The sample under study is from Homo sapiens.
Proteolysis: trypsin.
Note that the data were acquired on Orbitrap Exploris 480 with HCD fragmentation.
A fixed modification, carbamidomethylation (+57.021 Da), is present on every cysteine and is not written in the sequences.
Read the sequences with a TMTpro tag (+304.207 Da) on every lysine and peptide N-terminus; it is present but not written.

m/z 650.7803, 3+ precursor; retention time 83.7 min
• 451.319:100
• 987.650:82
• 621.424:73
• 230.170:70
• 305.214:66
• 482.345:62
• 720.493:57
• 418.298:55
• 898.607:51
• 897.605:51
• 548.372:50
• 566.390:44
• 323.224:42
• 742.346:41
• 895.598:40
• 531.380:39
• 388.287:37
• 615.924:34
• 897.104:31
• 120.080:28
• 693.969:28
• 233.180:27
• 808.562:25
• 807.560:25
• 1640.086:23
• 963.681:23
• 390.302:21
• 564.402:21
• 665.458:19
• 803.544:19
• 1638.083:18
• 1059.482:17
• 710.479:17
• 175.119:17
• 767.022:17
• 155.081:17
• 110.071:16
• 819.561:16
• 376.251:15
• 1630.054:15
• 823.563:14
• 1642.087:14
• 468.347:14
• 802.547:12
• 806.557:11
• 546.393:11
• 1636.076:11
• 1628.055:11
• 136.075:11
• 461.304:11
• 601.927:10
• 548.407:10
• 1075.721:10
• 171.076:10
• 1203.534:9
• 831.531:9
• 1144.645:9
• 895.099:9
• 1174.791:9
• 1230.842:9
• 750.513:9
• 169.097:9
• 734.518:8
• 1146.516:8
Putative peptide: LLKPAVVGIK
Confidence: confident
Calculated mass: 1949.3223 Da | Error: -1.6 ppm | Explained intensity: 48% | Cleavages seen: 8 of 9 | Taxon: Homo sapiens | Observed mass: 1949.319 Da | Residues whose order the peaks leave open: P4-A5
Matched peaks:
169.097 → internal PA
305.214 → tag ion
390.302 → a1
418.298 → b1
451.319 → y1
482.345 → b3²⁺
531.380 → b2
546.393 → y2-H2O
564.402 → y2
566.390 → b5²⁺
615.924 → b6²⁺
621.424 → y3
665.458 → b7²⁺
693.969 → b8²⁺
710.479 → y8²⁺
720.493 → y4
750.513 → b9²⁺
767.022 → y9²⁺
819.561 → y5
963.681 → b3
987.650 → y7
1230.842 → b6